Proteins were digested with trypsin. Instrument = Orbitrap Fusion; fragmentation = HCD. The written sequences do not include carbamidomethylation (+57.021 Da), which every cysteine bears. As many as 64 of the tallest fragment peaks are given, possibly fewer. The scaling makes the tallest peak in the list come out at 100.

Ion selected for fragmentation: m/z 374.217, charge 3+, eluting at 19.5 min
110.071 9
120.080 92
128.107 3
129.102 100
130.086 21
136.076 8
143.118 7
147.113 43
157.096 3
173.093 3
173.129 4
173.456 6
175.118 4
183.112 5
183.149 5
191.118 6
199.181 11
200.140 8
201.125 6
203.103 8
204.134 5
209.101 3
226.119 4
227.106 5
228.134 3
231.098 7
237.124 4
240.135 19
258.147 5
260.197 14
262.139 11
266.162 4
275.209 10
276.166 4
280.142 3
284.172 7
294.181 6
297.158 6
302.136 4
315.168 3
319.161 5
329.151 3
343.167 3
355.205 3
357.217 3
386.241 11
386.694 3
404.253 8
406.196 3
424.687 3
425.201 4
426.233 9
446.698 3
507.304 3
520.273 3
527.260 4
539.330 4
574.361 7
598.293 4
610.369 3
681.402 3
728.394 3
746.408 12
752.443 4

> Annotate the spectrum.
147.113: y1
275.209: y2
404.253: y3
574.361: y5
746.408: y7
129.102: y1-H2O
130.086: y1-NH3
386.241: y3-H2O
728.394: y7-H2O
120.080: F immonium

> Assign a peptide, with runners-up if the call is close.
1) FKVGDGIEKK | 99%

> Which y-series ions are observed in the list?
y1, y2, y3, y5 and y7.

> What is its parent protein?
Elongation factor Ts (tsf, D5RFA6), residues 277 to 286.

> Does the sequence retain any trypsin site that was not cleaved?
The chain stayed uncut after K2 and K9, which makes 2.

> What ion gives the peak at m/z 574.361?
The peak at m/z 574.361 comes from y5, that is, the last 5 residues (GIEKK), charge 1+.